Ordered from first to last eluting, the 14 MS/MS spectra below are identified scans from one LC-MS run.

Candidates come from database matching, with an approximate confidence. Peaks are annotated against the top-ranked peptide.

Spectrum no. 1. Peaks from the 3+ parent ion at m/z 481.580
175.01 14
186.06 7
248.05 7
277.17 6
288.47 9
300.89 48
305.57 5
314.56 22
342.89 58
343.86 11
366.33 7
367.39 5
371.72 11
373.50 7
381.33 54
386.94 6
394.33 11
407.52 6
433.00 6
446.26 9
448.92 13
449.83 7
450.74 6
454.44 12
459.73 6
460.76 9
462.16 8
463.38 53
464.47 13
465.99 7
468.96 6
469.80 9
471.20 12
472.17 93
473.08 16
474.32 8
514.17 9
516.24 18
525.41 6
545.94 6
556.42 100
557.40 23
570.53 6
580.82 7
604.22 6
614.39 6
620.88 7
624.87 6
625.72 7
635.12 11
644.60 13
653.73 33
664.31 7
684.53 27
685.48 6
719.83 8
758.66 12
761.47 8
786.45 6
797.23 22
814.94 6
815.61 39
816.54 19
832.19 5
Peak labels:
175.01  y1
644.60  y6
758.66  y8
815.61  y9
525.41  y11++
624.87  y13++
653.73  y14++
394.33  b4
371.72  b8++
514.17  b12++
635.12  b14++
684.53  y7-NH3
816.54  y9 13C
Matches:
1) HGAQPHGGGGIGLER - 99%
Observed mass: 1441.718 Da

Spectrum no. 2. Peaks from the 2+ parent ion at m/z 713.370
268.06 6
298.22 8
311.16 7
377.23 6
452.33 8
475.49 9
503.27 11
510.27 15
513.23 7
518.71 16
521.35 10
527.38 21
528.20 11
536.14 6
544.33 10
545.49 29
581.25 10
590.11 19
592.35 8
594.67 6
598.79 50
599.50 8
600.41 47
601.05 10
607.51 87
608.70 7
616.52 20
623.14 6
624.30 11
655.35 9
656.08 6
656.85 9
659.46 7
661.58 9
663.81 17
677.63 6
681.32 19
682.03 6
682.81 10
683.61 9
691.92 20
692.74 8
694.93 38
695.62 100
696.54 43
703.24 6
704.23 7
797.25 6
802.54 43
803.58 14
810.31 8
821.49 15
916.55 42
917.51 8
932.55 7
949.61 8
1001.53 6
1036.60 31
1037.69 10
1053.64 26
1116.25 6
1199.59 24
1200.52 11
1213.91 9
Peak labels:
503.27  y4
616.52  y5
802.54  y7
916.55  y8
1053.64  y9
527.38  y9++
607.51  y10++
663.81  y11++
510.27  b4
624.30  b5
681.32  b6
810.31  b7
599.50  y5-NH3
1036.60  y9-NH3
803.58  y7 13C
917.51  y8 13C
1037.69  y9-NH3 13C
Matches:
1) VIC(cam)HNGEINTLR - 99%
Observed mass: 1424.725 Da

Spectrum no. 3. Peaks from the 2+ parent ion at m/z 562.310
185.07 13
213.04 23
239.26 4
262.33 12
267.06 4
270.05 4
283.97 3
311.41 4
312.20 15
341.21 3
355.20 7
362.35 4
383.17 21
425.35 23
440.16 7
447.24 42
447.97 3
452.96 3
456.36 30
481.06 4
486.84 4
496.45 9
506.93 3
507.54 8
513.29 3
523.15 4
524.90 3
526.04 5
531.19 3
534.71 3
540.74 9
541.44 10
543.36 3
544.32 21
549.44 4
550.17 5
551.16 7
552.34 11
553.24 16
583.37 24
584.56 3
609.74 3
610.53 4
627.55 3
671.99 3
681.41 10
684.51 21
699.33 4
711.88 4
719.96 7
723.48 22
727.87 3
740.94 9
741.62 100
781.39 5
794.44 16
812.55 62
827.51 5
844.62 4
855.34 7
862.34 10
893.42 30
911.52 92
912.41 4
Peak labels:
262.33  y2
425.35  y3
496.45  y4
583.37  y5
684.51  y6
741.62  y7
812.55  y8
911.52  y9
456.36  y9++
213.04  b2
312.20  b3
383.17  b4
541.44  b6
862.34  b9
723.48  y7-H2O
794.44  y8-H2O
610.53  b7-H2O
681.41  b8-H2O
844.62  b9-H2O
185.07  a2
553.24  precursor-H2O++
584.56  y5 13C
912.41  y9 13C
Matches:
1) LVVAGTSAYSR - 99%
Observed mass: 1122.605 Da

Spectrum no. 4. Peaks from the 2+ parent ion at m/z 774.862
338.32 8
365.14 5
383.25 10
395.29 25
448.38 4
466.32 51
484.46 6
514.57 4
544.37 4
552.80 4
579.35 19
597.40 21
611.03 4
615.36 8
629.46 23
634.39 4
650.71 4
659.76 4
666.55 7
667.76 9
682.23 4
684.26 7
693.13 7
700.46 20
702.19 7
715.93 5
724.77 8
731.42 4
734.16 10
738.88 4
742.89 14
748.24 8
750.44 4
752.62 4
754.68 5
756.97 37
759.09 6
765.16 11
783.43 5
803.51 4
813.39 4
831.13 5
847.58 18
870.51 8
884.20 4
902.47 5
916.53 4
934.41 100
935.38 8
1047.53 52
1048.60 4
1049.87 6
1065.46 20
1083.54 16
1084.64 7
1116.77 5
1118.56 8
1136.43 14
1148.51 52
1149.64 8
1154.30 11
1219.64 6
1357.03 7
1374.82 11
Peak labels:
338.32  y2
395.29  y3
466.32  y4
629.46  y5
700.46  y6
847.58  y7
934.41  y8
1047.53  y9
1148.51  y10
1219.64  y11
615.36  b8
1083.54  b12
1374.82  b15
448.38  y4-H2O
916.53  y8-H2O
383.25  b6-H2O
484.46  b7-H2O
597.40  b8-H2O
684.26  b9-H2O
902.47  b11-H2O
1065.46  b12-H2O
1136.43  b13-H2O
935.38  y8 13C
1048.60  y9 13C
1084.64  b12 13C
1149.64  y10 13C
Matches:
1) AGGGSATLSM(ox)AYAGYR - 99%
Observed mass: 1547.709 Da

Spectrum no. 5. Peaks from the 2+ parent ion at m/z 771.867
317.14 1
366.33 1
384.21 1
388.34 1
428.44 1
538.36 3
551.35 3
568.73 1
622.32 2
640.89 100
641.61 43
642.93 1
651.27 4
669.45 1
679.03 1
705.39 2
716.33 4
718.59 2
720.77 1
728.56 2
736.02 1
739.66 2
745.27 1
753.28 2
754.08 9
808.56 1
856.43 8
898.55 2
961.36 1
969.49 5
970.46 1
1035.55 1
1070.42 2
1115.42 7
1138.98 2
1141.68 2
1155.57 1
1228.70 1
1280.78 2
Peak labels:
551.35  y5
856.43  y8
969.49  y9
1070.42  y10
970.46  y9 13C
Matches:
1) EGAGSATLSM(ox)AYAAAR - 90%
Observed mass: 1541.719 Da

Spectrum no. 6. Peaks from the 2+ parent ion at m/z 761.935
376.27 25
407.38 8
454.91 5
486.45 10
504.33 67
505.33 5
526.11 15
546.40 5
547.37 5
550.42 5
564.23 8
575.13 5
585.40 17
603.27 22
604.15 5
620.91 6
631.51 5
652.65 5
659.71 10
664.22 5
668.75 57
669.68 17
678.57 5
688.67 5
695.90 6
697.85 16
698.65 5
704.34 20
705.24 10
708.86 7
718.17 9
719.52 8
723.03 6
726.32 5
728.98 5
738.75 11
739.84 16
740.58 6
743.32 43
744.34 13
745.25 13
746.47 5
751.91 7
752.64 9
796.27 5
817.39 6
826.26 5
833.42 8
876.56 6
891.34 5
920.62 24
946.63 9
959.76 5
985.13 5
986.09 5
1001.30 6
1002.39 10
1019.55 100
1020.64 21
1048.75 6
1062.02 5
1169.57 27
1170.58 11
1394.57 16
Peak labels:
407.38  y3
504.33  y4
603.27  y5
1169.57  y10
620.91  y11++
1394.57  y13
697.85  y13++
564.23  b6
920.62  b9
1019.55  b10
546.40  b6-H2O
1002.39  b10-NH3
585.40  y10++ or y5-H2O
752.64  precursor-H2O++
505.33  y4 13C
604.15  y5 13C
1020.64  b10 13C
1170.58  y10 13C
Matches:
1) KGPAPLNLEVPPYK - 99%
Observed mass: 1521.855 Da

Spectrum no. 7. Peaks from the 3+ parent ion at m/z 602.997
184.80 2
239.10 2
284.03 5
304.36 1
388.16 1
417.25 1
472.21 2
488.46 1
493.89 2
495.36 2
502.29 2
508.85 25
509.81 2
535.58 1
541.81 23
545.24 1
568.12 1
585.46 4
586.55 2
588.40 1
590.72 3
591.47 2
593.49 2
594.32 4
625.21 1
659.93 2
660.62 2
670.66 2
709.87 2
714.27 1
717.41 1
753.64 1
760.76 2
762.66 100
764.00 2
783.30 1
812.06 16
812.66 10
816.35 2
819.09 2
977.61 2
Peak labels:
762.66  y15++
508.85  y15+++
812.06  y16++
541.81  y16+++
284.03  b3
760.76  b16++
Matches:
1) AIVPSGASTGIHEAVELR - 90%
Observed mass: 1805.969 Da

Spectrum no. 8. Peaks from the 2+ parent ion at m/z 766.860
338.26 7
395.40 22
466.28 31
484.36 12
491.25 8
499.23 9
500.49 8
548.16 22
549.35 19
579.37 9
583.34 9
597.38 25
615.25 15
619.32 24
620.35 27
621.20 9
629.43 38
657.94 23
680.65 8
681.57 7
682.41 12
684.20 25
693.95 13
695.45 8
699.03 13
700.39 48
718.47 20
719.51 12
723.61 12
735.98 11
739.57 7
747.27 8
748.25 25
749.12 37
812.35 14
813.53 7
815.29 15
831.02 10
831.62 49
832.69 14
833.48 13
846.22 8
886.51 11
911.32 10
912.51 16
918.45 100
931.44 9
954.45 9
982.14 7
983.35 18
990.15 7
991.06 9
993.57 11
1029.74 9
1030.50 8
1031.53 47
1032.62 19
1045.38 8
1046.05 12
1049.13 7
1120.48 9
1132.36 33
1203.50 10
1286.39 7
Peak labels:
338.26  y2
395.40  y3
466.28  y4
629.43  y5
700.39  y6
831.62  y7
918.45  y8
1031.53  y9
1132.36  y10
1203.50  y11
615.25  b8
682.41  y6-H2O
484.36  b7-H2O
597.38  b8-H2O
815.29  b10-H2O
886.51  b11-H2O
1120.48  b13-H2O
832.69  y7 13C
1032.62  y9 13C
Matches:
1) AGGGSATLSMAYAGYR - 99%
Observed mass: 1531.705 Da

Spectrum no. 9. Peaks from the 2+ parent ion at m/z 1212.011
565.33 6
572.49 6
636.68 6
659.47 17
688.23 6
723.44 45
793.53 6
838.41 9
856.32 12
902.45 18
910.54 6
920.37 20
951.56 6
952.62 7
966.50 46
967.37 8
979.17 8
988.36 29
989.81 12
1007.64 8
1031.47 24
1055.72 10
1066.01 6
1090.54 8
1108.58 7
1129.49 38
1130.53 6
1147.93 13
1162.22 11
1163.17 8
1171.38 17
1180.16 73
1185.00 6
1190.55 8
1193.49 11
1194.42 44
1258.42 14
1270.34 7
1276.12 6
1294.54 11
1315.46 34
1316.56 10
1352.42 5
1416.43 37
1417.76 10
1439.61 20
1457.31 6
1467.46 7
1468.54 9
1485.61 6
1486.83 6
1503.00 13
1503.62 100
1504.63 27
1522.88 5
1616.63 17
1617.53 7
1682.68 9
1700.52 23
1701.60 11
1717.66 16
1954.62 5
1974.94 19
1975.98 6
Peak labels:
565.33  y4
723.44  y6
966.50  y8
1129.49  y9
1258.42  y10
1315.46  y11
1416.43  y12
1503.62  y13
1616.63  y14
1717.66  y15
1974.94  y17
988.36  y17++
1031.47  y18++
920.37  b8
1108.58  b10
1294.54  b12
1457.31  b13
1700.52  b15
1485.61  y13-H2O
688.23  b6-H2O
902.45  b8-H2O
1090.54  b10-H2O
1439.61  b13-H2O
1682.68  b15-H2O
1954.62  b18-H2O
967.37  y8 13C
1130.53  y9 13C
1316.56  y11 13C
1504.63  y13 13C
1617.53  y14 13C
1701.60  b15 13C
1975.98  y17 13C
Matches:
1) M(ox)VDSPC(cam)TLSTGEYGWSANM(ox)ER - 99%
Observed mass: 2422.007 Da

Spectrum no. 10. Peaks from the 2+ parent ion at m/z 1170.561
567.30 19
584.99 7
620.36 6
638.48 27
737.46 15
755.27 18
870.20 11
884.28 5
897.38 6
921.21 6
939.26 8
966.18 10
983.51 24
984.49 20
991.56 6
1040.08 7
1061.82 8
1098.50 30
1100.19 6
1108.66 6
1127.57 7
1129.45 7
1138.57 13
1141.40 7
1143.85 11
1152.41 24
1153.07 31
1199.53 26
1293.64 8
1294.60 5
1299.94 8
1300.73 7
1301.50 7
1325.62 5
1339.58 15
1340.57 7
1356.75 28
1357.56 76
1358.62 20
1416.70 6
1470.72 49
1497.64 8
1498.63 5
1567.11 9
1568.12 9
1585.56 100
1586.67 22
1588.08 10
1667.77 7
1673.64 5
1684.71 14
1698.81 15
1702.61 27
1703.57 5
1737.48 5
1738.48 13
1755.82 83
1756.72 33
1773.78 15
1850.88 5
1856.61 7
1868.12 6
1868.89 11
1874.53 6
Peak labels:
567.30  y5
638.48  y6
897.38  y8
984.49  y9
1098.50  y10
1199.53  y11
1357.56  y13
1470.72  y14
1585.56  y15
1698.81  y16
1755.82  y17
1868.89  y18
983.51  b10
1356.75  b14
1773.78  b18
620.36  y6-H2O
1339.58  y13-H2O
1850.88  y18-H2O
737.46  b8-H2O or y7
1358.62  y13 13C
1586.67  y15 13C
1756.72  y17 13C
Matches:
1) VTGDVIGIDLGTTNSC(cam)VATM(ox)DGK - 99%
Observed mass: 2339.107 Da

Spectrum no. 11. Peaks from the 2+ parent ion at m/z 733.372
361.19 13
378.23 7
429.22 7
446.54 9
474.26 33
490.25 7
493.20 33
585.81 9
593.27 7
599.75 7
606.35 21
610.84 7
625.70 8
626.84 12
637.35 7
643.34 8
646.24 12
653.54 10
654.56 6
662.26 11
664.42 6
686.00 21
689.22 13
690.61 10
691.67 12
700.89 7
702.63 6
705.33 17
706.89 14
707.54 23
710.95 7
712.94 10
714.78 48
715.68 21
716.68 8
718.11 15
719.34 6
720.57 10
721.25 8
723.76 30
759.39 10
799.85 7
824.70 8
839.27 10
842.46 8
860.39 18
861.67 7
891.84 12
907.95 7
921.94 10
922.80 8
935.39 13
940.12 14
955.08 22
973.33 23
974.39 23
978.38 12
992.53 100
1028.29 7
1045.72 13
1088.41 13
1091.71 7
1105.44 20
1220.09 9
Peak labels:
378.23  y3
493.20  y4
606.35  y5
935.39  y8
992.53  y9
1105.44  y10
626.84  y11++
662.26  y12++
361.19  b4
474.26  b5
646.24  b7
759.39  b8
860.39  b9
973.33  b10
974.39  y9-H2O
842.46  b9-H2O
1088.41  b11 or y10-NH3
Matches:
1) AAAFLGDLTLDC(cam)AK - 99%
Observed mass: 1464.729 Da

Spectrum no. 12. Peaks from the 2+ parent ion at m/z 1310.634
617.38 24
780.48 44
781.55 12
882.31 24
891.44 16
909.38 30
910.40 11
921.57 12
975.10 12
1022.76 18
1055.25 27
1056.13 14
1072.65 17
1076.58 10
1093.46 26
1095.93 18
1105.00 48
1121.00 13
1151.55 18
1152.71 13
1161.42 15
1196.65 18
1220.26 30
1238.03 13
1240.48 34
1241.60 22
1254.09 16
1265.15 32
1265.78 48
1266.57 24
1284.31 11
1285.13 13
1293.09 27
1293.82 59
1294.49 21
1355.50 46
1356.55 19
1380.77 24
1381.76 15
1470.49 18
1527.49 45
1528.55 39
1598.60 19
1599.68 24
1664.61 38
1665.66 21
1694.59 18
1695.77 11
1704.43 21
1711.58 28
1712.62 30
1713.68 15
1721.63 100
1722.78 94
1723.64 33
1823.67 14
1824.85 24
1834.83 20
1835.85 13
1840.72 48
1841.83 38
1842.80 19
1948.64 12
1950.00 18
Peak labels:
617.38  y6
780.48  y7
909.38  y8
1151.55  y10
1265.78  y11
1380.77  y12
1527.49  y13
1664.61  y14
1721.63  y15
1834.83  y16
1948.64  y17
975.10  y17++
1105.00  y19++
1196.65  y21++
1093.46  b10
1240.48  b11
1355.50  b12
1598.60  b14
1711.58  b15
1840.72  b16
891.44  y8-H2O
882.31  b8-NH3
1076.58  b10-NH3
1694.59  b15-NH3
1823.67  b16-NH3
781.55  y7 13C
910.40  y8 13C
1152.71  y10 13C
1241.60  b11 13C
1356.55  b12 13C
1381.76  y12 13C
1528.55  y13 13C
1599.68  b14 13C
1665.66  y14 13C
1695.77  b15-NH3 13C
1712.62  b15 13C
1722.78  y15 13C
1835.85  y16 13C
1841.83  b16 13C
Matches:
1) NNAIVC(cam)NIGHFDNEIEYGTLQAK - 99%
Observed mass: 2619.253 Da

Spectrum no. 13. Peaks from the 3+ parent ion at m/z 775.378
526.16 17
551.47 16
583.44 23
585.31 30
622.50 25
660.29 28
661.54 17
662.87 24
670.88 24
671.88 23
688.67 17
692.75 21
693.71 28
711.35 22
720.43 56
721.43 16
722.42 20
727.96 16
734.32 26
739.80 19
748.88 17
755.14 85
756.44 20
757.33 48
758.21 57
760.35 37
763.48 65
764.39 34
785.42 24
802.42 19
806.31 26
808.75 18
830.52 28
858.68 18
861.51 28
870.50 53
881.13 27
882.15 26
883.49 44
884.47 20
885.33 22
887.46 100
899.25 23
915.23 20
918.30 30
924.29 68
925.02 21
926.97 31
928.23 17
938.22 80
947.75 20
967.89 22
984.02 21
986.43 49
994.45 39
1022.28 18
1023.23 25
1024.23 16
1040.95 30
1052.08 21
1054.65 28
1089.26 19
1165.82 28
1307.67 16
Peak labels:
727.96  y14++
785.42  y15++
926.97  y18++
585.31  b6
722.42  b15++
802.42  b16++
887.46  b18++
938.22  b19++
994.45  b20-H2O++
1052.08  b21-H2O++
870.50  b9 or y17++
Matches:
1) VTGDVIGIDLGTTNSC(cam)VATMDGK - 90%
Observed mass: 2323.112 Da

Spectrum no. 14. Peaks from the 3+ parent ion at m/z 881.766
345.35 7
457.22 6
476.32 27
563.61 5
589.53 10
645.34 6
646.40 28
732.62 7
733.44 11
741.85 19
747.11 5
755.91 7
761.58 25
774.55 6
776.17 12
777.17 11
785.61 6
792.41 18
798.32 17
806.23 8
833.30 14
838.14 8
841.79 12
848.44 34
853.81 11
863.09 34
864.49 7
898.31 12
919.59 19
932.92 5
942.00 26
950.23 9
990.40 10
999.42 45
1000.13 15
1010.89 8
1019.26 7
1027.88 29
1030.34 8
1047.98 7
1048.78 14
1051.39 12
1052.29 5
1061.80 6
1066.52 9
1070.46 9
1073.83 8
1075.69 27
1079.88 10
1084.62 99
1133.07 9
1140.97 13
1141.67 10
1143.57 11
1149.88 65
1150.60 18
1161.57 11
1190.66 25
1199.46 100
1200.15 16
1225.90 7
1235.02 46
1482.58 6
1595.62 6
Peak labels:
345.35  y3
476.32  y4
589.53  y5
646.40  y6
761.58  y7
848.44  y8
919.59  y9
1048.78  y10
1161.57  y11
833.30  y15++
1079.88  y20++
864.49  b8
563.61  b10++
1482.58  b13
741.85  b13++
1595.62  b14
798.32  b14++
863.09  b15++
942.00  b17++
999.42  b18++
1027.88  b19++
1084.62  b20++
1149.88  b21++
1199.46  b22++
1235.02  b23++
1143.57  y11-H2O
950.23  y17-H2O++
932.92  b17-H2O++
1019.26  b19-H2O++
1075.69  b20-H2O++
1190.66  b22-H2O++
Matches:
1) IENEAGLHNFDEILEASDGIMVAR - 99%
Observed mass: 2642.276 Da

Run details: Recorded for this sample: organism: Thraustochytrium sp; strain: ATCC 26185; material: cells; treatment: NaCl 0 g/L. The digesting enzyme was trypsin. Precursors were fragmented using CID. Expect fragment mass errors of up to 0.5 m/z.